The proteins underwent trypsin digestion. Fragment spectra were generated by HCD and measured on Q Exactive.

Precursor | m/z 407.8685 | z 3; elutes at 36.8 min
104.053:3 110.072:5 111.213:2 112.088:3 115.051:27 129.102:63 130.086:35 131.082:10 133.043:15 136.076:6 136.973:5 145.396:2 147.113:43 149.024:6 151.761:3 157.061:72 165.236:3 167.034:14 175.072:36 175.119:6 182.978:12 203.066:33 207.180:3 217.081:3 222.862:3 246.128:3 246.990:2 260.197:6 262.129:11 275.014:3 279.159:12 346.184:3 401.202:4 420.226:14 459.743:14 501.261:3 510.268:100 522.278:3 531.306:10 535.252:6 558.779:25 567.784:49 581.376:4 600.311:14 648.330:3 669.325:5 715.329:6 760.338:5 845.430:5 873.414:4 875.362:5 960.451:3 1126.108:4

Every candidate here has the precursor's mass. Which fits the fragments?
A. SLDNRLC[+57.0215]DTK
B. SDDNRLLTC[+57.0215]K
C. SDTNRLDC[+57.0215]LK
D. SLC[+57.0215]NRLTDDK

Pick C, SDTNRLDC[+57.0215]LK.

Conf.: near certain, 99%
Matched peaks: 112.09 -> R-NH3 immonium | 129.10 -> y1-H2O+ | 130.09 -> y1-NH3+ | 133.04 -> C(cam) immonium | 147.11 -> y1+ | 175.07 -> a2+ | 203.07 -> b2+ | 217.08 -> int(DT) | 260.20 -> y2+ | 420.23 -> y3+ | 459.74 -> y7++ | 501.26 -> y8-H2O++ | 510.27 -> y8++ | 535.25 -> y4+ | 558.78 -> y9-H2O++ | 567.78 -> y9++ | 648.33 -> y5+ | 669.33 -> b6-H2O+